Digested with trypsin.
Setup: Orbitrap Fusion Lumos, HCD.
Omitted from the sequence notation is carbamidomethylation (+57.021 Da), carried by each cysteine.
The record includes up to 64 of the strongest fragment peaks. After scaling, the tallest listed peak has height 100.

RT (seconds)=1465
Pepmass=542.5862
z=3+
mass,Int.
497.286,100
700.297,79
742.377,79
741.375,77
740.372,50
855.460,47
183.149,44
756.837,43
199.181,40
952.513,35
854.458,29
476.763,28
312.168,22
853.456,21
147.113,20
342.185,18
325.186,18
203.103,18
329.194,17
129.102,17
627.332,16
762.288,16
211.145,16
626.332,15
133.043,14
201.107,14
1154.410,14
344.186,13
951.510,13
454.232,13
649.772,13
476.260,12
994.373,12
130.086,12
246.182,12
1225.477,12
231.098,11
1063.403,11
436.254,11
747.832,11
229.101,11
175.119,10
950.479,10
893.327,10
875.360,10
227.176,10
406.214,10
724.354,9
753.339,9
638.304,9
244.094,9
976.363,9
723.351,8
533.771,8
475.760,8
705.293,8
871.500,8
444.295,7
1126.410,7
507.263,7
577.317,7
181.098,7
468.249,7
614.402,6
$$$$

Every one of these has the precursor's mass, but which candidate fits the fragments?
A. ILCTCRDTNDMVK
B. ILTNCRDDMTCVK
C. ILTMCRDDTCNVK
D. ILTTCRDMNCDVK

Best fit: B
Matched b and y fragment ions: 5 for A, 10 for B, 6 for C and 6 for D.

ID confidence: very strong
Assigned peaks:
147.113,y1
246.182,y2
406.214,y3
507.263,y4
638.304,y5
753.339,y6
649.772,y10^2+
700.297,y11^2+
756.837,y12^2+
227.176,b2
129.102,y1-H2O
130.086,y1-NH3
747.832,y12-H2O^2+
741.375,b6-NH3
199.181,a2
133.043,immonium C(cam)